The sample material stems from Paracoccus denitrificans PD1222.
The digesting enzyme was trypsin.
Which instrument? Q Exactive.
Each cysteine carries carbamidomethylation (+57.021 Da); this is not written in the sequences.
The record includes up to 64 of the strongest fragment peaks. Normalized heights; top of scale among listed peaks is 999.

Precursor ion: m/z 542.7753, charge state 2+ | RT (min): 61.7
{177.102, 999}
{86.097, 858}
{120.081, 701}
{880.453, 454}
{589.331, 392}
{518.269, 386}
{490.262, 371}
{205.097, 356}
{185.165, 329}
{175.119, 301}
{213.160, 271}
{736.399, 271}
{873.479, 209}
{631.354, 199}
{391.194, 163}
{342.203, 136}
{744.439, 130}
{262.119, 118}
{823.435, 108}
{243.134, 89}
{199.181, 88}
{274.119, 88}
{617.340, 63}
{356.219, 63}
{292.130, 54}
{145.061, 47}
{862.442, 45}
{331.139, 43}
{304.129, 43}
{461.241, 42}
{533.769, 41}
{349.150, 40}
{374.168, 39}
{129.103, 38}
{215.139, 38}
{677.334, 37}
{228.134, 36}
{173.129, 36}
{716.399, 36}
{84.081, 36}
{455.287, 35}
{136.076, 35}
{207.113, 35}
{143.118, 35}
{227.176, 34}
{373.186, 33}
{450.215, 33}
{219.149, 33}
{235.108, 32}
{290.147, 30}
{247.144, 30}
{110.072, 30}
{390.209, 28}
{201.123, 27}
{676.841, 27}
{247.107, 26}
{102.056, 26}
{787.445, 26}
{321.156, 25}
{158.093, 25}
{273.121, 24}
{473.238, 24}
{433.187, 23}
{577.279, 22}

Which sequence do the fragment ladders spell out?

With a charge of 2+, the precursor at m/z 542.7753 amounts to 1083.536 Da as a neutral molecule.

From the C-terminus, the y series, with water plus one proton (19.018) as its origin:
y1 175.119: +156.101 = R
y2 290.147: +115.028 = D
y3 391.194: +101.047 = T
y4 490.262: +99.068 = V
y5 589.331: +99.069 = V
y6 736.399: +147.068 = F
y7 823.435: +87.036 = S
y8 880.453: +57.018 = G
Intact peptide (MH+) less the final y ion: 204.09 = possibly F + G

b series from the N-terminal end, starting value H+ (1.007):
b2 205.097: +204.090 = possibly F + G
b3 262.119: +57.022 = G
b4 349.150: +87.031 = S

These steps get as far as [gap 204.090]GSFVVTDR, leaving the gaps open.

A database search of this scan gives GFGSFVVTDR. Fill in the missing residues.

204.090 = GF (calculated 204.090)
Total: 1083.535 Da calculated, 1083.536 Da from the precursor.

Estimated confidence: very strong
Peak labels:
* 177.102 = a2
* 120.081 = imm F
* 880.453 = y8
* 589.331 = y5
* 490.262 = y4
* 205.097 = b2
* 175.119 = y1
* 736.399 = y6
* 391.194 = y3
* 262.119 = b3
* 823.435 = y7
* 274.119 = FGS-H2O internal
* 292.130 = FGS internal
* 145.061 = GS internal
* 862.442 = y8-H2O
* 331.139 = b4-H2O
* 533.769 = precursor-H2O²⁺
* 349.150 = b4
* 374.168 = y3-NH3
* 173.129 = VT-CO internal
* 207.113 = SF-CO internal
* 373.186 = y3-H2O
* 219.149 = FV-CO internal
* 235.108 = SF internal
* 290.147 = y2
* 247.144 = FV internal
* 201.123 = VT internal
* 321.156 = a4
* 158.093 = y1-NH3
* 273.121 = y2-NH3
* 473.238 = y4-NH3
* 577.279 = b6-H2O
Another precursor seems to contribute: VLELLGATNR (2+, m/z 543.32): b2 213.160, b3 342.203, y3 390.209, b4 455.287, y5 518.269, y6 631.354, y7 744.439, y8 873.479